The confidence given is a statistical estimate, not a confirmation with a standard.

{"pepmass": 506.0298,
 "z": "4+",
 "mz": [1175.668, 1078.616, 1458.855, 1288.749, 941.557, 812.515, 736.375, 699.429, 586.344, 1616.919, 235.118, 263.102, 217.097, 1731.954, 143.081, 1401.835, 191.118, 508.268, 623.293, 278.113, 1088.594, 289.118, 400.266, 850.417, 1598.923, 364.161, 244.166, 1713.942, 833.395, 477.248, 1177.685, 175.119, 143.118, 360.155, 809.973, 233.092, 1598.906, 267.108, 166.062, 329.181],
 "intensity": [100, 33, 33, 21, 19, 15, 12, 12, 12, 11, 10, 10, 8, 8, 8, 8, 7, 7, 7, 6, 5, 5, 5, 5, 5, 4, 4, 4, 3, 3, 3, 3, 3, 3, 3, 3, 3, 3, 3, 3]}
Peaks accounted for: 244.166 y2 +PK, 400.266 y3 +R, 586.344 y4 +W, 699.429 y5 +L, 812.515 y6 +I, 941.557 y7 +E, 1078.616 y8 +H, 1175.668 y9 +P, 1288.749 y10 +L, 1401.835 y11 +L, 1458.855 y12 +G, 1616.919 y14 +GT, 1731.954 y15 +D, 143.081 b2 +AA, 1598.923 y14-H2O, 1713.942 y15-H2O, 235.118 int. PH, 263.102 int. FD, 267.108 int. HE, 329.181 int. GTGL, 364.161 int. PHE, 477.248 int. LPHE
Possible sequences:
* AAFDGTGLLPHEILWRPK: 99%
PTMs: none | Calculated monoisotopic mass: 2020.0894 Da | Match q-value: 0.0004 | Protein: Asparagine synthetase [glutamine-hydrolyzing] (NEMVEDRAFT_v1g163815, A7RXD3) | Observed mass: 2020.090 Da

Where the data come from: Taxonomy: Nematostella vectensis. Enzyme used for proteolysis: trypsin. Run on Q Exactive. These are deconvoluted peaks, so an ion of higher charge, the precursor included, can appear at its 1+ m/z.